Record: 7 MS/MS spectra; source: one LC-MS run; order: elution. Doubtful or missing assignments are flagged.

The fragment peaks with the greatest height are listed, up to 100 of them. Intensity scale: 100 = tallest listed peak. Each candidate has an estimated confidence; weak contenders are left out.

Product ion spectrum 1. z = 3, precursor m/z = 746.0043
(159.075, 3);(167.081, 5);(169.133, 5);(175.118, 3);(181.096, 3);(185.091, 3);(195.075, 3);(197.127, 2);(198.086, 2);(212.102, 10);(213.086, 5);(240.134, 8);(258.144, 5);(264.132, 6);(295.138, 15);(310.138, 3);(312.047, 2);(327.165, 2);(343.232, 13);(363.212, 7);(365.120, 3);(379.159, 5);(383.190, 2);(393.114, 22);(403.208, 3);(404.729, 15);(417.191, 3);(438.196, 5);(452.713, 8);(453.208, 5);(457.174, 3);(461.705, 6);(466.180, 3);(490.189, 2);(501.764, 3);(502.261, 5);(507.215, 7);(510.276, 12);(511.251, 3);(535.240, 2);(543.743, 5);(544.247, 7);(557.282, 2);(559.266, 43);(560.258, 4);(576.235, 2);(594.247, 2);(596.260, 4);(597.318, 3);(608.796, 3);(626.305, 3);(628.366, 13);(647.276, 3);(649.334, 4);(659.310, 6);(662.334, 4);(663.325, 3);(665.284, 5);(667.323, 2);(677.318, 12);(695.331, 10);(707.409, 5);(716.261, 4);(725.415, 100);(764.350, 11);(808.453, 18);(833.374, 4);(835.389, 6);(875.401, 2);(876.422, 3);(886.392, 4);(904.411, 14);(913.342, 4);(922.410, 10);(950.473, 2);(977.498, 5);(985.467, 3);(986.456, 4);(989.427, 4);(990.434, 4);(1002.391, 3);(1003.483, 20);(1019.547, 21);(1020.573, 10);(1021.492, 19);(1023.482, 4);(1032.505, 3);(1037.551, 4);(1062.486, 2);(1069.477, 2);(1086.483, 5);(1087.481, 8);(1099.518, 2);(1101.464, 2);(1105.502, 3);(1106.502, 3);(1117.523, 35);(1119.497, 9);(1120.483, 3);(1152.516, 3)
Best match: EKS[Phospho]PPDQSAVPNT[Phospho]PPSTPVK
Estimated confidence: very likely, 90%
Other contenders: none
Peaks accounted for:
ion	m/z
y3	343.232
y6	628.366
y7	725.415
y7^2	363.212
y10	1117.523
y10^2	559.266
y11^2	608.796
b2	258.144
y7-18	707.409
y8-98	808.453
y8-98^2	404.729
y10-98	1019.547
y10-18	1099.518
y10-98^2	510.276
b2-18	240.134
b3-98	327.165
b6-18	716.261
b7-98	764.350
b8-18^2	466.180
b9-18	1002.391
b10-98	1021.492
b10-18	1101.464
b10-98^2	511.251
int. SA	159.075
int. PS-18	167.081
int. VP-28	169.133
int. PS	185.091
int. VP	197.127
int. PN	212.102
int. PD	213.086
int. PPD	310.138
int. PPST	383.190
int. PNT[Phospho]	393.114
int. PPDQ	438.196
int. PPDQSA	596.260

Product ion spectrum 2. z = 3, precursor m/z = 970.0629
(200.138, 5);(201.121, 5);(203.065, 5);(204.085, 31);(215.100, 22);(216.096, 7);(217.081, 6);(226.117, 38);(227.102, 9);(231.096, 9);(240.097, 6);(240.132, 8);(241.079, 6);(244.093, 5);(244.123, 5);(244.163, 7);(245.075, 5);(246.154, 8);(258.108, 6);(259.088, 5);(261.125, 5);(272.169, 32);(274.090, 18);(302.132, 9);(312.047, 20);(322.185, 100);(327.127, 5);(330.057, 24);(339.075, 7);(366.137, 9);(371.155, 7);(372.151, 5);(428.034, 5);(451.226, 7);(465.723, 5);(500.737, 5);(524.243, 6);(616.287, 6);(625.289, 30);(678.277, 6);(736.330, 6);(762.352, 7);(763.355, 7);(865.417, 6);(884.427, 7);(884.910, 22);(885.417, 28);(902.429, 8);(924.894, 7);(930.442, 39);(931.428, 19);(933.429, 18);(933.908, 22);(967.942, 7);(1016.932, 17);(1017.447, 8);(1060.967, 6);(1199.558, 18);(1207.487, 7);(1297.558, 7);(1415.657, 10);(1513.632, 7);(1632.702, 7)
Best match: VDSSTNSSPS[Phospho]PQQSESLS[Phospho]PAHTSDFR
Estimated confidence: likely, 65%
Other contenders: VDSSTNSSPS[Phospho]PQQSES[Phospho]LSPAHTSDFR - long shot, 15%
Peaks accounted for (best match):
ion	m/z
y2	322.185
y4	524.243
y5	625.289
y6	762.352
y8	930.442
y8^2	465.723
y11	1297.558
y13	1513.632
y16^2	933.908
b2	215.100
b3	302.132
y11-98	1199.558
y13-98	1415.657
y16-98^2	884.910
y16-18^2	924.894
y18-98^2	1016.932
b4-18	371.155
int. SL	201.121
int. DS	203.065
int. TN	216.096
int. SE	217.081
int. PQ	226.117
y16-98^2 isotope	885.417

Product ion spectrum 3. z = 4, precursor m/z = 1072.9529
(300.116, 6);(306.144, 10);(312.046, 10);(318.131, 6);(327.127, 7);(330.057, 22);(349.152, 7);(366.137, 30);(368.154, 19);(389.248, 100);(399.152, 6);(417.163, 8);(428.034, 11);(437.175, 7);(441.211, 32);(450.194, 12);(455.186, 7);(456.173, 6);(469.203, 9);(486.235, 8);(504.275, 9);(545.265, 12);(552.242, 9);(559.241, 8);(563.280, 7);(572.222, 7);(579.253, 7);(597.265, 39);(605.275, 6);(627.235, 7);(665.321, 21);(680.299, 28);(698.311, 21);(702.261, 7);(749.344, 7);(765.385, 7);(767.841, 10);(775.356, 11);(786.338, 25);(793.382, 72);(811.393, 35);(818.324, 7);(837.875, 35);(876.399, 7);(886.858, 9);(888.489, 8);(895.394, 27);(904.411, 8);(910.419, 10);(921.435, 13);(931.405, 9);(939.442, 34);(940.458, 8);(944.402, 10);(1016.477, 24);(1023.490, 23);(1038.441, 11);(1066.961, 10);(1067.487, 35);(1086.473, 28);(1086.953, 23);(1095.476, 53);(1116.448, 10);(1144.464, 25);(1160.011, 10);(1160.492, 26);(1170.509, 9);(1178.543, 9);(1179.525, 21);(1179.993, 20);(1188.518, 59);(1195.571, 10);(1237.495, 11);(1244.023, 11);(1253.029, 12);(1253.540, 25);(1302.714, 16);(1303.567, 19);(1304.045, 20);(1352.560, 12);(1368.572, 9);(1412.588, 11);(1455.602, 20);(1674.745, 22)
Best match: FTGYQTIQQQSSSETEGEGGNTADAS[Phospho]SEEEGDRVEDGKGK
Estimated confidence: likely, 75%
Other contenders: FTGYQTIQQQSSSETEGEGGNTADASS[Phospho]EEEGDRVEDGKGK - long shot, 20%
Peaks accounted for (best match):
ion	m/z
y4	389.248
y5	504.275
y8	888.489
y14^2	767.841
y16^2	886.858
y22^2	1144.464
y24^2	1237.495
y26^2	1352.560
b3	306.144
b4	469.203
b5	597.265
b6	698.311
b7	811.393
b8	939.442
b10	1195.571
y16-98	1674.745
y16-98^2	837.875
y17-98^2	895.394
y20-98^2	1038.441
y21-98^2	1066.961
y22-98^2	1095.476
y23-98^2	1160.011
y24-98^2	1188.518
y25-98^2	1253.029
y26-98^2	1303.567
b5-18	579.253
b6-18	680.299
b7-18	793.382
b8-18	921.435
b10-17	1178.543
a4	441.211
int. SET-18	300.116
int. SET	318.131
int. GYQ	349.152
int. TGYQ	450.194
y25-98^2 isotope	1253.540

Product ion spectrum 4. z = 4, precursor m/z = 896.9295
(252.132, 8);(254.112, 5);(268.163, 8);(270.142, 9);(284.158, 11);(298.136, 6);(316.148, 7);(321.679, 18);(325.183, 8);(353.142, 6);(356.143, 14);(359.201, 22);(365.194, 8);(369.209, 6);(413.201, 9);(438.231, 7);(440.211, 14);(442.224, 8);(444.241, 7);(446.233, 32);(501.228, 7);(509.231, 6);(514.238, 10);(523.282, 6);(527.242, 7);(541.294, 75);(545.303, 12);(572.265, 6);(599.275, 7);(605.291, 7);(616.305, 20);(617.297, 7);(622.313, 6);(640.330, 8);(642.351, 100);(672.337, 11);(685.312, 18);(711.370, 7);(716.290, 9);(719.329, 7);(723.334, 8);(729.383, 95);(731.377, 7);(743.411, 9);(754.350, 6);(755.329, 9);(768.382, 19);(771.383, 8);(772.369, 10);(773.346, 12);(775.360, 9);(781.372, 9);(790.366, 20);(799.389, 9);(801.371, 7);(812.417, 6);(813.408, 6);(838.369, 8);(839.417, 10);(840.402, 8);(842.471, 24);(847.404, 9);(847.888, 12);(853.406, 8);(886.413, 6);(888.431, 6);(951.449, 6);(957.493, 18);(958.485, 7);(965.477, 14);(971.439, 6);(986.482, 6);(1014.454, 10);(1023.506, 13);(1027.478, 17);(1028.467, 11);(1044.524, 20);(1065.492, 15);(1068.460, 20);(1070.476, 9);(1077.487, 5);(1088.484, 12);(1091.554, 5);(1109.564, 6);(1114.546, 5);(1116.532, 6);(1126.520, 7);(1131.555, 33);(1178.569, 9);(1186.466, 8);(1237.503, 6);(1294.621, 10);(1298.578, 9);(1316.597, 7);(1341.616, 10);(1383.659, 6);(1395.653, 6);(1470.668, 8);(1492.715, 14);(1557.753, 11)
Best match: SSPGLYNAPVQDSLQPTAVS[Phospho]PTYSSDISPVSPSR
Estimated confidence: near certain, 98%
Other contenders: none
Peaks accounted for:
ion	m/z
y3	359.201
y4	446.233
y5	545.303
y6	642.351
y6^2	321.679
y7	729.383
y7^2	365.194
y8	842.471
y9	957.493
y10	1044.524
y11	1131.555
y12	1294.621
y13	1395.653
y14	1492.715
y19^2	1014.454
y32^4	853.406
b5	442.224
b6	605.291
b7	719.329
b8	790.366
b10	986.482
b11	1114.546
b13	1316.597
b15	1557.753
y7-18	711.370
y15-98^2	781.372
y19-98^2	965.477
y21-17^2	1126.520
b3-18	254.112
b8-18	772.369
b8-17	773.346
b13-18	1298.578
a10	958.485
int. PTA-18	252.132
int. PGL	268.163
int. PTA	270.142
int. SPV	284.158
int. DSL-18	298.136
int. DSL	316.148
int. PVQ	325.183
int. PTAV	369.209
int. DISP	413.201
int. PVQD	440.211
int. PVQDS	527.242
int. PGLYNA	616.305

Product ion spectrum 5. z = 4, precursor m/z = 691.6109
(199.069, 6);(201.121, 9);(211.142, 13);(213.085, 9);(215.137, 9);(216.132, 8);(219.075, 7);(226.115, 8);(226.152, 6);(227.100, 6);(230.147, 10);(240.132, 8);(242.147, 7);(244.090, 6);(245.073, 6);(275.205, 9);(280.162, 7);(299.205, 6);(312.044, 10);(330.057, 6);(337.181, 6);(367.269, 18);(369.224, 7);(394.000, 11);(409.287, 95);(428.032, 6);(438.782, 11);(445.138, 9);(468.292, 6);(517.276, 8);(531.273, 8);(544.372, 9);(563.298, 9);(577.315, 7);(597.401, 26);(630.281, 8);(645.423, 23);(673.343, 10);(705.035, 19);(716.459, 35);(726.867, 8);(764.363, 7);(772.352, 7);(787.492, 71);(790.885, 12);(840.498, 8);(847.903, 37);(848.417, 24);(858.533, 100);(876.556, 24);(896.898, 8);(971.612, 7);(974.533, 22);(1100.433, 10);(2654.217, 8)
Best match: TKEQAS[Phospho]HLGGAVFSGAGNIAAATGLVKK
Estimated confidence: likely, 65%
Other contenders: TKEQASHLGGAVFS[Phospho]GAGNIAAATGLVKK - long shot, 20%
Peaks accounted for (best match):
ion	m/z
y2	275.205
y5	544.372
y6	645.423
y7	716.459
y8	787.492
y9	858.533
y10	971.612
b2	230.147
b12^2	630.281
b18^2	896.898
b7-98	764.363
b15-98^2	726.867
b17-98^2	790.885
b18-98^2	847.903

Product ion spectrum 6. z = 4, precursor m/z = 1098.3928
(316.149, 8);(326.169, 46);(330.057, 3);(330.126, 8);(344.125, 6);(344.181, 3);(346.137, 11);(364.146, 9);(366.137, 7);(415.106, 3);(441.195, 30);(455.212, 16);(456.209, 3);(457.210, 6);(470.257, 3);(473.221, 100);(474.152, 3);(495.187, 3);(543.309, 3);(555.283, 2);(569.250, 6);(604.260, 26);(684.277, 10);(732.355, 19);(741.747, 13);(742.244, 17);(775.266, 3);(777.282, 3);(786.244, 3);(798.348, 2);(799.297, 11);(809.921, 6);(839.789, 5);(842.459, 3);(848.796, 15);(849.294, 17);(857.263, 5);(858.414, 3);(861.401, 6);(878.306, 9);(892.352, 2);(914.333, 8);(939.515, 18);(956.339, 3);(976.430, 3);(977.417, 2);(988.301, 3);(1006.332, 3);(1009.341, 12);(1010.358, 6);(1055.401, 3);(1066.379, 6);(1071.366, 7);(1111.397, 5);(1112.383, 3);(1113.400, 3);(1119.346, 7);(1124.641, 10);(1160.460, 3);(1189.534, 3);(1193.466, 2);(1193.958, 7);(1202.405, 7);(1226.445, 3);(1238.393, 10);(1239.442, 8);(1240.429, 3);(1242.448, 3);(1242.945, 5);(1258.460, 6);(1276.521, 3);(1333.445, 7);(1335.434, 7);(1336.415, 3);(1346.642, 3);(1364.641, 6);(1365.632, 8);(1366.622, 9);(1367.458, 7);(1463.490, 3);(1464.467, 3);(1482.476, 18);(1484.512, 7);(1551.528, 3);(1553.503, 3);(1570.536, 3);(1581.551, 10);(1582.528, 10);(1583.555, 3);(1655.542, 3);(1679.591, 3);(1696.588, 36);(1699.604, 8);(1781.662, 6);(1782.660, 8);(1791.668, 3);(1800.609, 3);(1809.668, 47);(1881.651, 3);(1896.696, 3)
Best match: FSEMMDHMGGDEDVDLPEVDGADDDS[Phospho]QDS[Phospho]DDEKMPDLE
Estimated confidence: very likely, 90%
Other contenders: none
Peaks accounted for:
ion	m/z
y4	473.221
y5	604.260
y6	732.355
y7	861.401
y8	976.430
y10	1258.460
b3	364.146
b4	495.187
b7	878.306
b8	1009.341
b9	1066.379
b12	1367.458
b13	1482.476
b13^2	741.747
b14	1581.551
b15	1696.588
b15^2	848.796
b16	1809.668
y4-18	455.212
y10-98	1160.460
y10-18	1240.429
y12-17	1484.512
y13-98	1570.536
y15-98	1800.609
y22-98^2	1242.448
b3-18	346.137
b13-18	1464.467
b15-18^2	839.789
b16-18	1791.668
a16	1781.662
int. DLP	326.169
int. DVD	330.126
int. MPD	344.125
int. PEVD	441.195
int. MPDL	457.210
int. PEVDGA	569.250
b13^2 isotope	742.244
b15^2 isotope	849.294
y22-98^2 isotope	1242.945
a16 isotope	1782.660

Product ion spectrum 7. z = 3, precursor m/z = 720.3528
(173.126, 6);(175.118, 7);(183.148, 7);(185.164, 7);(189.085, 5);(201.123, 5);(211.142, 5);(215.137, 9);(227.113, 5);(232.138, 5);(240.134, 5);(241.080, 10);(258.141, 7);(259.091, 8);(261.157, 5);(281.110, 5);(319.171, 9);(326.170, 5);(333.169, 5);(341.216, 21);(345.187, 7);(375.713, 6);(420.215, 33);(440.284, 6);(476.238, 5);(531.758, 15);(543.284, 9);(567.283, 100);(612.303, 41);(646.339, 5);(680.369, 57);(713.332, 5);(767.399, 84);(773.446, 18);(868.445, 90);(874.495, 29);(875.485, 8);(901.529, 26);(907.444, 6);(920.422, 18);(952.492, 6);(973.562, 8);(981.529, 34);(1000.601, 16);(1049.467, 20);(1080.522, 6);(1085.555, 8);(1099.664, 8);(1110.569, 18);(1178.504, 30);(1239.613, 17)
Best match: SRTPTS[Phospho]PLEELTSLFTSGR
Estimated confidence: near certain, 98%
Other contenders: none
Peaks accounted for:
ion	m/z
y1	175.118
y2	232.138
y3	319.171
y4	420.215
y5	567.283
y6	680.369
y7	767.399
y8	868.445
y9	981.529
y10	1110.569
y11	1239.613
b3	345.187
b5	543.284
b8	920.422
b9	1049.467
b10	1178.504
b2-17	227.113
b6-98	612.303
b9-98^2	476.238
b10-98	1080.522
int. SL-28	173.126
int. PL-28	183.148
int. TS	189.085
int. SL	201.123
int. PL	211.142
int. LT	215.137
int. EE-18	241.080
int. EE	259.091
int. LF	261.157

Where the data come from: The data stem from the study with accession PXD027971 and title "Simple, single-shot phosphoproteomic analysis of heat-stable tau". Species in the dataset: Macaca mulatta and Rattus norvegicus. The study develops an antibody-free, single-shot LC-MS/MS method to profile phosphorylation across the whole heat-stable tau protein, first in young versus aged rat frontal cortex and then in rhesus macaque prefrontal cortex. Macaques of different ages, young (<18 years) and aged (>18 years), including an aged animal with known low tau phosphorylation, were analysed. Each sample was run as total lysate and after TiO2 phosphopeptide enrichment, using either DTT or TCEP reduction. Digestion enzyme: trypsin. The spectra were recorded on Q Exactive.